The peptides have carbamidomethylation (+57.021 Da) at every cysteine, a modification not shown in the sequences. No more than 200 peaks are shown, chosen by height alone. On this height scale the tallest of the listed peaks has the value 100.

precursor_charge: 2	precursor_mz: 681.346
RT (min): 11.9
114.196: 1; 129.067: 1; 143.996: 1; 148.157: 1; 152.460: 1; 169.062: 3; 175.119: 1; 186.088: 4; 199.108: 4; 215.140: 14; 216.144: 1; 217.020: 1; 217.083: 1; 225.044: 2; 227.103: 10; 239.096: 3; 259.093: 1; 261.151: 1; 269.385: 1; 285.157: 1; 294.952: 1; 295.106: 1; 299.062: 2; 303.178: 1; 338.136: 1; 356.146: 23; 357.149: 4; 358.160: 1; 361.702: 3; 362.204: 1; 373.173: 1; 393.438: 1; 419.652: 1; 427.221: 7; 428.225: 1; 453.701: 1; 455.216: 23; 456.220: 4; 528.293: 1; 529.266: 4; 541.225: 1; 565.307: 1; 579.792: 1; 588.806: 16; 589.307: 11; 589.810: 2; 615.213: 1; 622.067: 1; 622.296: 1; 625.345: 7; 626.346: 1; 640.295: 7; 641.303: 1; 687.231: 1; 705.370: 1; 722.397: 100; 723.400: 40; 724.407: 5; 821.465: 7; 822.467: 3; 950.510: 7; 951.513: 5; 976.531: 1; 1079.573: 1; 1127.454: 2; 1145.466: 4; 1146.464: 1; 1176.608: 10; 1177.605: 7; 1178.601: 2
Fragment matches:
* 129.067 = internal GA
* 169.062 = b2-NH3+
* 175.119 = y1+
* 186.088 = b2+
* 199.108 = internal PE-CO
* 227.103 = internal PE
* 259.093 = internal EE
* 303.178 = y3+
* 338.136 = internal PEE-H2O
* 356.146 = internal PEE
* 357.149 = internal PEE isotope
* 358.160 = internal EEV
* 361.702 = y7++
* 362.204 = y7++ isotope
* 455.216 = internal PEEV
* 456.220 = internal PEEV isotope
* 528.293 = y5+
* 541.225 = b5+
* 588.806 = y11++
* 589.307 = y11++ isotope
* 589.810 = y11++ 2nd isotope
* 625.345 = y6+
* 626.346 = y6+ isotope
* 640.295 = b6+
* 641.303 = b6+ isotope
* 705.370 = y7-NH3+
* 722.397 = y7+
* 723.400 = y7+ isotope
* 724.407 = y7+ 2nd isotope
* 821.465 = y8+
* 822.467 = y8+ isotope
* 950.510 = y9+
* 951.513 = y9+ isotope
* 1176.608 = y11+
* 1177.605 = y11+ isotope
* 1178.601 = y11+ 2nd isotope
ID: GQPEEVPPPQGAR - 99%
Modifications: none
Elemental formula: C58H92N18O20
Explained intensity: 85%
Neutral mass: 1360.677 Da
Stretches of unproven order: G1-Q2, P3-E4, P9-Q10, G11-A12

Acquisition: Sample: Homo sapiens. These are HCD spectra.